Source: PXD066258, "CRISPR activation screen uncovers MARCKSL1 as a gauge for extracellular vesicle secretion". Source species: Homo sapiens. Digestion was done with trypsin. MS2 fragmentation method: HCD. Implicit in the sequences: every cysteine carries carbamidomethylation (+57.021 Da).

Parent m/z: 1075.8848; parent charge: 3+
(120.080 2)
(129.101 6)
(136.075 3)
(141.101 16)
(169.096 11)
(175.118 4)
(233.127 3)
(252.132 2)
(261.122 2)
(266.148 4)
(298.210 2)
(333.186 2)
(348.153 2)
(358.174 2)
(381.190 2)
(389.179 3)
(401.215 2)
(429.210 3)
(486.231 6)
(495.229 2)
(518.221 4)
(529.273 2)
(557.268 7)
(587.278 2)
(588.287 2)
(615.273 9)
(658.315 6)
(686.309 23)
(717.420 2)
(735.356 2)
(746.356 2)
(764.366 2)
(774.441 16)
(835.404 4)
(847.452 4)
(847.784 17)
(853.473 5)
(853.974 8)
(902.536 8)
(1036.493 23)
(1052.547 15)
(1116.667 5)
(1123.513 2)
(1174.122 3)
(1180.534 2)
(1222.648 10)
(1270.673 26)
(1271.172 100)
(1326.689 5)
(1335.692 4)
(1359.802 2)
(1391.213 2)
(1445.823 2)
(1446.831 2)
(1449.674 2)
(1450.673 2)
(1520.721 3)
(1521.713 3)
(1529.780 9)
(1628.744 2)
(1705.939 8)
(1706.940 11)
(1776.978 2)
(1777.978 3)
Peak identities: y1 at 175.12, y3 at 333.19, y7 at 717.42, y8 at 774.44, y9 at 902.54, y11 at 1116.67, y14 at 1445.82, y16 at 1705.94, y16^2 at 853.47, y17 at 1776.98, y25^2 at 1270.67, b2 at 169.10, b3 at 266.15, b4 at 429.21, b5 at 557.27, b6 at 686.31, b10 at 1123.51, b11 at 1180.53, b14 at 1449.67, y26-NH3^2 at 1326.69, a2 at 141.10, a4 at 401.22, a5 at 529.27, a6 at 658.32, int PYS at 348.15, int PPY at 358.17, int PPW at 381.19, int PYQ at 389.18, int PPYQ at 486.23, int PPWGG at 495.23, int PYQE at 518.22, int PPYQE at 615.27, imm(Y) at 136.08, y16^2 M+1 at 853.97, y14 M+1 at 1446.83, b14 M+1 at 1450.67, y16 M+1 at 1706.94, y17 M+1 at 1777.98
Likeliest peptide: APPYQEPPWGGPATAPYSLETLKGGTILGTR (high)
Modifications: none | Theoretical neutral mass: 3224.6506 Da | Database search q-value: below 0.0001 | Residues the ladder does not order: A1-P2, P7-G10, P12-T14, P16-Y17, S18-E20, T21-L22, G25-L28, G29-T30